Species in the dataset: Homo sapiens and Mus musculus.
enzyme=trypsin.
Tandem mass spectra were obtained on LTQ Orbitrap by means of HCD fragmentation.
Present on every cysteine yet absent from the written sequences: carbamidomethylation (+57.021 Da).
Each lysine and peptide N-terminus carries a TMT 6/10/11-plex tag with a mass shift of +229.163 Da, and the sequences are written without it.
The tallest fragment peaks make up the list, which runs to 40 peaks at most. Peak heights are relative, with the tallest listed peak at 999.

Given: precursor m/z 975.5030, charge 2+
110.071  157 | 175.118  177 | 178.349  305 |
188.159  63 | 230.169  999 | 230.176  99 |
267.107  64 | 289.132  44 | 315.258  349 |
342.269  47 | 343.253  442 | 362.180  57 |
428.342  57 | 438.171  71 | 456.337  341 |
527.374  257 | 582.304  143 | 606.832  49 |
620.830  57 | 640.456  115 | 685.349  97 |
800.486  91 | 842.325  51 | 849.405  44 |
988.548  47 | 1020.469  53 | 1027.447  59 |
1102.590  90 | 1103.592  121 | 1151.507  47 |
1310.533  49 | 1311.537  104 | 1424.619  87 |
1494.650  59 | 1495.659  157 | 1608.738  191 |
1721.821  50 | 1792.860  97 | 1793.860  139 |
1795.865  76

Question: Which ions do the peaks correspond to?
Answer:
175.118 → y1 +R
582.304 → y4 +LYM
1310.533 → y10
1494.650 → y12 +AL
343.253 → b1 +I
456.337 → b2 +L
527.374 → b3 +A
640.456 → b4 +L
800.486 → b5 +C
988.548 → b7 +MG
1102.590 → b8 +N
289.132 → y2-NH3
315.258 → a1
428.342 → a2
267.107 → internal HE
438.171 → internal GNHE
110.071 → imm(H)
230.169 → whole tag
1103.592 → b8 isotope

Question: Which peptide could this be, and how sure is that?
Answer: ILALCMGNHELYMR
ID confidence: 99%
Alternatives: -

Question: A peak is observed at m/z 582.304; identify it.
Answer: mz=582.304; ion=y4; description=the last 4 residues (LYMR), charge 1+